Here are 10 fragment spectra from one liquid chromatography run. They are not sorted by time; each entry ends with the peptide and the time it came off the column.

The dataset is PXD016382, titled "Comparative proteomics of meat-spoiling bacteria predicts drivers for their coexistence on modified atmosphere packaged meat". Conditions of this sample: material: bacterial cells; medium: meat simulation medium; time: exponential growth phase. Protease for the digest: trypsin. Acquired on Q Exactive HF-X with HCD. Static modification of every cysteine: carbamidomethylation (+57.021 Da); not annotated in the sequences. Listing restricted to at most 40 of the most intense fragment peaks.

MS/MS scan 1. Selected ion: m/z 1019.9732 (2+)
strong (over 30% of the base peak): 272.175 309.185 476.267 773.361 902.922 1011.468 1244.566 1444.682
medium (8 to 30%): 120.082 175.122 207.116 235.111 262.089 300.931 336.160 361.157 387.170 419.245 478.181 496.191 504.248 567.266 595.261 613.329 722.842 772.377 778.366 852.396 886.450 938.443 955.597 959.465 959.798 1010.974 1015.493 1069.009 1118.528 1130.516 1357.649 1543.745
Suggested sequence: YATCVSINDEICHGFPR (very strong, 99%)
Interpreted peaks: 1444.682 [y_12]; 1244.566 [y_10]; 272.175 [y_2]; 476.267 [y_4]; 773.361 [y_6]; 902.922 [y_15^2]; 1011.468 [precursor-NH3^2]; 1357.649 [y_11]; 1015.493 [y_8]; 613.329 [y_5]; 1130.516 [y_9]; 1010.974 [precursor-H2O^2]; 235.111 [b_2]; 852.396 [y_14^2]; 1543.745 [y_13]; 886.450 [y_7]; 336.160 [b_3]; 478.181 [b_4-H2O]; 496.191 [b_4]; 262.089 [internal TC]; 567.266 [a_5]; 120.082 [imm F]; 419.245 [y_3]; 595.261 [b_5]; 722.842 [y_12^2]; 938.443 [y_16^2]; 175.122 [y_1]; 207.116 [a_2]; 772.377 [y_13^2]; 361.157 [internal TCV]
Eluted at 47.0 min

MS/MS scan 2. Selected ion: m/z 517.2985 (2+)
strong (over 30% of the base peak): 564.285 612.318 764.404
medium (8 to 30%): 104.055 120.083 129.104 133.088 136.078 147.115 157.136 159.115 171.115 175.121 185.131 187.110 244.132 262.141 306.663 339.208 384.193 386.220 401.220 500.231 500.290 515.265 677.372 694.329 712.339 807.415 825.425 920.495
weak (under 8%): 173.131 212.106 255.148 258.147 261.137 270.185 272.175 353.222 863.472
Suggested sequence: LGVSIYPER (strong, 90%)
Interpreted peaks: 764.404 [y_6]; 564.285 [y_4]; 175.121 [y_1]; 401.220 [y_3]; 920.495 [y_8]; 677.372 [y_5]; 171.115 [b_2]; 136.078 [imm Y]; 187.110 [internal VS]; 159.115 [internal VS-CO]; 339.208 [b_4-H2O]; 384.193 [y_3-NH3]; 244.132 [internal GVS]; 863.472 [y_7]; 270.185 [b_3]
Probably mixed in: KYFDGTIIPENPR, 3+, precursor 517.28. Ions: 272.175 [y_2]; 386.220 [y_3]; 515.265 [y_4]; 612.318 [y_5]; 712.339 [b_6]; 825.425 [b_7]
Eluted at 44.0 min

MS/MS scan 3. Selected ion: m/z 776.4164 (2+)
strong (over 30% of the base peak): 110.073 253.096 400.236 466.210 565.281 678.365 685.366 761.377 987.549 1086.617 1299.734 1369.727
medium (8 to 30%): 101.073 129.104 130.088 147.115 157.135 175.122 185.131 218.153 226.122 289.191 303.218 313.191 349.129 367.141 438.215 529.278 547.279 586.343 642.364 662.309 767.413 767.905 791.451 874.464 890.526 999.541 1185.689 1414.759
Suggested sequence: HDNVVLIVDEEAAK (very strong, 99%)
Interpreted peaks: 110.073 [imm H]; 253.096 [b_2]; 466.210 [b_4]; 1086.617 [y_10]; 987.549 [y_9]; 565.281 [b_5]; 678.365 [b_6]; 1299.734 [y_12]; 761.377 [y_7]; 791.451 [b_7]; 367.141 [b_3]; 147.115 [y_1]; 874.464 [y_8]; 767.905 [precursor-NH3^2]; 547.279 [y_5]; 1414.759 [y_13]; 129.104 [y_1-H2O]; 218.153 [y_2]; 438.215 [a_4]; 349.129 [b_3-H2O]; 313.191 [internal NVV]; 767.413 [precursor-H2O^2]; 662.309 [y_6]; 289.191 [y_3]; 890.526 [b_8]; 1185.689 [y_11]; 130.088 [y_1-NH3]
Eluted at 44.9 min

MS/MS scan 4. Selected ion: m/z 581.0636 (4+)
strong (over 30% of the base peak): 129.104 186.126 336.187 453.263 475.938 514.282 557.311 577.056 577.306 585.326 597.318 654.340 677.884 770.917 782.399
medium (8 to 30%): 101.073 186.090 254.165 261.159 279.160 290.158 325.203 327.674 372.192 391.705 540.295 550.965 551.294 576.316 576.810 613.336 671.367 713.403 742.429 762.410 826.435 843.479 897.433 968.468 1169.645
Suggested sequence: RPAQSGGQNAGKPTQTGKPAQNK (very strong, 99%)
Interpreted peaks: 129.104 [y_1-H2O]; 557.311 [y_5]; 585.326 [y_11^2]; 654.340 [b_7]; 577.056 [precursor-NH3^4 iso1]; 186.126 [internal GK]; 782.399 [b_8]; 577.306 [precursor-NH3^4 iso2]; 475.938 [y_14^3]; 597.318 [b_6]; 677.884 [y_13^2]; 453.263 [b_4]; 576.810 [precursor-NH3^4]; 540.295 [b_5]; 713.403 [y_14^2]; 1169.645 [y_11]; 254.165 [b_2]; 327.674 [b_7^2]; 101.073 [imm Q]; 290.158 [b_6-H2O^2]; 279.160 [y_5^2]; 372.192 [y_3-NH3]; 391.705 [b_8^2]; 843.479 [y_8]; 742.429 [y_7]; 325.203 [b_3]; 186.090 [internal GQ]; 576.316 [y_11-H2O^2]; 261.159 [y_2]; 613.336 [internal PTQTGK]
Eluted at 19.6 min

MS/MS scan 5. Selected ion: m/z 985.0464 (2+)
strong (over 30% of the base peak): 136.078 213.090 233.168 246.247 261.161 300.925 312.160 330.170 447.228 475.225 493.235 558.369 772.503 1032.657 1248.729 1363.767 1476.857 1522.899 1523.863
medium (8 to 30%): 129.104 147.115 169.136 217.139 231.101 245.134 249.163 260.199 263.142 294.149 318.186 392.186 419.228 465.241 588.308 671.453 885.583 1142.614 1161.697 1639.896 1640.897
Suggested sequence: ETVYIDSEFITLGQLLK (very strong, 99%)
Interpreted peaks: 312.160 [b_3-H2O]; 1363.767 [y_12]; 330.170 [b_3]; 136.078 [imm Y]; 772.503 [y_7]; 213.090 [b_2-H2O]; 558.369 [y_5]; 233.168 [internal FI-CO]; 1476.857 [y_13]; 493.235 [b_4]; 1248.729 [y_11]; 1032.657 [y_9]; 261.161 [internal FI]; 475.225 [b_4-H2O]; 231.101 [b_2]; 671.453 [y_6]; 885.583 [y_8]; 465.241 [a_4]; 1640.897 [y_14 iso1]; 1161.697 [y_10]; 147.115 [y_1]; 588.308 [b_5-H2O]; 263.142 [internal VY]; 1639.896 [y_14]; 260.199 [y_2]; 129.104 [y_1-H2O]; 392.186 [internal YID]
Eluted at 67.3 min

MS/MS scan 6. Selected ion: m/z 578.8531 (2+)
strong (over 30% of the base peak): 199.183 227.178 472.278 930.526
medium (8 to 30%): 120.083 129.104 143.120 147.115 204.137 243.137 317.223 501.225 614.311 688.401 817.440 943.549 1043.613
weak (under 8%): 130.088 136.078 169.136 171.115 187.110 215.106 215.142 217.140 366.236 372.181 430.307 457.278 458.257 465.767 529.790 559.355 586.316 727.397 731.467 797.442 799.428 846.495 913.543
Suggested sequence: IIIEEELIGK (very strong, 99%)
Interpreted peaks: 199.183 [a_2]; 930.526 [y_8]; 227.178 [b_2]; 817.440 [y_7]; 204.137 [y_2]; 688.401 [y_6]; 501.225 [internal IEEE]; 317.223 [y_3]; 147.115 [y_1]; 129.104 [y_1-H2O]; 143.120 [internal IG-CO]; 243.137 [internal IE]; 1043.613 [y_9]; 727.397 [b_6]; 372.181 [internal IEE]; 215.142 [internal IE-CO]; 187.110 [y_2-NH3]; 430.307 [y_4]; 130.088 [y_1-NH3]; 799.428 [y_7-H2O]; 559.355 [y_5]; 171.115 [internal IG]; 465.767 [y_8^2]
Eluted at 51.7 min

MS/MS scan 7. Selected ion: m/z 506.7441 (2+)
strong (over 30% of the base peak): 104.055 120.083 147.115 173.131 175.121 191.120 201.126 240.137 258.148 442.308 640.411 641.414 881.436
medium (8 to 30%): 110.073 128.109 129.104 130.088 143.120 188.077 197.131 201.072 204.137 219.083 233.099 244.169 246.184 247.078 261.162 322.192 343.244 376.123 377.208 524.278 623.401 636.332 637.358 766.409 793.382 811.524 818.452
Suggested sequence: MDELFTEK (very strong, 99%)
Interpreted peaks: 120.083 [imm F]; 104.055 [imm M]; 881.436 [y_7]; 258.148 [y_2-H2O]; 147.115 [y_1]; 247.078 [b_2]; 129.104 [y_1-H2O]; 377.208 [y_3]; 766.409 [y_6]; 524.278 [y_4]; 219.083 [a_2]; 637.358 [y_5]; 130.088 [y_1-NH3]; 376.123 [b_3]
Eluted at 42.8 min

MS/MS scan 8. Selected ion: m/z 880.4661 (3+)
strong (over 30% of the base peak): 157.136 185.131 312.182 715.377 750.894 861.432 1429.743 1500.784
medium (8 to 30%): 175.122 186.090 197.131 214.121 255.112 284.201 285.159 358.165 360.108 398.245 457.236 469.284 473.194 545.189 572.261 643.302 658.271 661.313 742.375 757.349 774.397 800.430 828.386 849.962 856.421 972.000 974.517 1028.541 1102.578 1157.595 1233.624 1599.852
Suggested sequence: AIVNADDEIVVAPVMQLSLSFDHR (very strong, 99%)
Interpreted peaks: 185.131 [b_2]; 157.136 [a_2]; 1429.743 [y_12]; 312.182 [y_2]; 715.377 [y_12^2]; 861.432 [y_7]; 750.894 [y_13^2]; 1500.784 [y_13]; 974.517 [y_8]; 800.430 [y_14^2]; 214.121 [internal VN]; 661.313 [y_5]; 849.962 [y_15^2]; 284.201 [b_3]; 1233.624 [y_10]; 1599.852 [y_14]; 1102.578 [y_9]; 742.375 [y_13-NH3^2]; 360.108 [internal DDE]; 1028.541 [y_18^2]; 774.397 [y_6]; 473.194 [internal DDEI]; 186.090 [internal NA]; 398.245 [b_4]; 197.131 [internal PV]; 828.386 [b_8]; 469.284 [b_5]; 175.122 [y_1]; 457.236 [internal DEIV]; 358.165 [internal DEI]; 285.159 [internal VNA]; 643.302 [y_5-H2O]
Eluted at 64.3 min

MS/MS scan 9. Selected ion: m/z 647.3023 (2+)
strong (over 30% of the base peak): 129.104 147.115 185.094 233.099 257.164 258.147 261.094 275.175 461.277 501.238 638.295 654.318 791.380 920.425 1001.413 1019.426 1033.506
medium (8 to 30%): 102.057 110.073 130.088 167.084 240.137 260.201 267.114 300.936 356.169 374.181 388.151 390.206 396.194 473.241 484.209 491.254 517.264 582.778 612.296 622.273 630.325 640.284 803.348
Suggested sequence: EMIEHYTDQK (very strong, 99%)
Interpreted peaks: 258.147 [y_2-NH3]; 129.104 [y_1-H2O]; 261.094 [b_2]; 275.175 [y_2]; 638.295 [precursor-H2O^2]; 233.099 [a_2]; 257.164 [y_2-H2O]; 791.380 [y_6]; 147.115 [y_1]; 1019.426 [b_8]; 1001.413 [b_8-H2O]; 654.318 [y_5]; 920.425 [y_7]; 1033.506 [y_8]; 491.254 [y_4]; 130.088 [y_1-NH3]; 473.241 [y_4-H2O]; 110.073 [imm H]; 622.273 [b_5-H2O]; 640.284 [b_5]; 396.194 [y_6^2]; 582.778 [y_9^2]; 803.348 [b_6]; 390.206 [y_3]; 374.181 [b_3]; 356.169 [b_3-H2O]; 267.114 [internal EH]; 102.057 [a_1]
Eluted at 30.3 min

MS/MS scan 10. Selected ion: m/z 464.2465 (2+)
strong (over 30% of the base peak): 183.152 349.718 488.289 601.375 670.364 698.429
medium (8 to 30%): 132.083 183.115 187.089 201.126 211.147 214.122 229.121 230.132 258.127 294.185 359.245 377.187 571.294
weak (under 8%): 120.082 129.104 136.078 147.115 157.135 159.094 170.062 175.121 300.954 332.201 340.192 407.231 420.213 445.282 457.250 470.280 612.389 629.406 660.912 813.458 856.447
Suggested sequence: AWVNYFK (very strong, 99%)
Interpreted peaks: 670.364 [y_5]; 230.132 [a_2]; 258.127 [b_2]; 294.185 [y_2]; 571.294 [y_4]; 377.187 [internal VNY]; 147.115 [y_1]; 457.250 [y_3]; 129.104 [y_1-H2O]; 159.094 [imm W]; 120.082 [imm F]; 420.213 [y_6-NH3^2]; 856.447 [y_6]; 136.078 [imm Y]
Probably mixed in: LDPIEALR, 2+, precursor 463.78. Ions: 175.121 [y_1]; 229.121 [b_2]; 359.245 [y_3]; 488.289 [y_4]; 601.375 [y_5]; 698.429 [y_6]; 813.458 [y_7]
Eluted at 49.6 min